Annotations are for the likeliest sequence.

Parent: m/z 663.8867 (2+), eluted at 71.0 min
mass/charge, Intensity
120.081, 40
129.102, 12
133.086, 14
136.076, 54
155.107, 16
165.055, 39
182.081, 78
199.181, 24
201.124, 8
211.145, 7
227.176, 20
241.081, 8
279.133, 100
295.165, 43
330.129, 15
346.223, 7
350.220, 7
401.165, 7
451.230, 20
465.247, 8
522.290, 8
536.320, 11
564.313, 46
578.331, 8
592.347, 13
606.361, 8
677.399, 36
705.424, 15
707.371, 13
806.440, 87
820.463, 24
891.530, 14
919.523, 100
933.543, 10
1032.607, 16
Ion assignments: 136.076 imm(Y), 182.081 y1, 295.165 y2, 465.247 b4, 578.331 b5, 820.463 b7, 891.530 a8, 919.523 b8, 1032.607 b9
Leading candidate: VDIHLLEVLLY (0.98)
Mods: none; Elemental formula: C64H103N13O17; Calculated mass: 1325.7595 Da; Mass error: -0.5 ppm; Bonds covered: 6 of 10; Observed mass: 1325.759 Da

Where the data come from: The sample analysed here came from Mus musculus. Conditions of this sample: material: kidney mitochondrial membranes; genotype: Ndufs4 knockout (-/-); health: Leigh syndrome model; time: age 4-5 weeks. The proteins had been digested by trypsin. The instrument in this experiment was Q Exactive HF; ions were fragmented by HCD.